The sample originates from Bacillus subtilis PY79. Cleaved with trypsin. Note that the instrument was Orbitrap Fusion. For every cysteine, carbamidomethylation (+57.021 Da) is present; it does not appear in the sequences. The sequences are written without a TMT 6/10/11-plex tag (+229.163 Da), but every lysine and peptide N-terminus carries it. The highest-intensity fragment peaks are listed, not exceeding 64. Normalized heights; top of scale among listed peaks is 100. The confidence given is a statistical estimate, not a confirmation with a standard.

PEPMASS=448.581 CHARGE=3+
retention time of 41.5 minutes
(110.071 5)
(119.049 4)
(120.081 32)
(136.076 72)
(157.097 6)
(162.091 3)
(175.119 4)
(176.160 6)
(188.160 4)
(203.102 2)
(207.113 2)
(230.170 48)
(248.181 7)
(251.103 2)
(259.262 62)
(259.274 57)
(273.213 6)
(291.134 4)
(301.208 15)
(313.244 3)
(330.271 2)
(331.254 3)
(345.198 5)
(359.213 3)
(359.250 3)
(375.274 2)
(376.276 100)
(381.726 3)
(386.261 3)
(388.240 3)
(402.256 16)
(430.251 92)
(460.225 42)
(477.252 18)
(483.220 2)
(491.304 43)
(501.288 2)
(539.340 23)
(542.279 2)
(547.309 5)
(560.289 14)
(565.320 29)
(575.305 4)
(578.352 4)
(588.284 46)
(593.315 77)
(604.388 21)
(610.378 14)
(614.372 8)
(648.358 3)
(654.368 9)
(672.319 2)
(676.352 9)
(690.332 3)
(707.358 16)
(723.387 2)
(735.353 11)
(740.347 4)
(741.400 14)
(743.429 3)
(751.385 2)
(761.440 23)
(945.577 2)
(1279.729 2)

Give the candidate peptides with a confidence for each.
1. AEYM[Oxidation]LDK | 0.99

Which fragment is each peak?
- imm Y, 136.076
- whole tag, 230.170
- a1, 273.213
- b1, 301.208
- y1-NH3, 359.250
- y1, 376.276
- a2, 402.256
- b2, 430.251
- y2, 491.304
- a3, 565.320
- b3-H2O, 575.305
- b3, 593.315
- y3, 604.388
- b4-CH4SO, 676.352
- b4, 740.347

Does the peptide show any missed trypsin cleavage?
No missed cleavages.

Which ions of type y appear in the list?
y1, y2 and y3.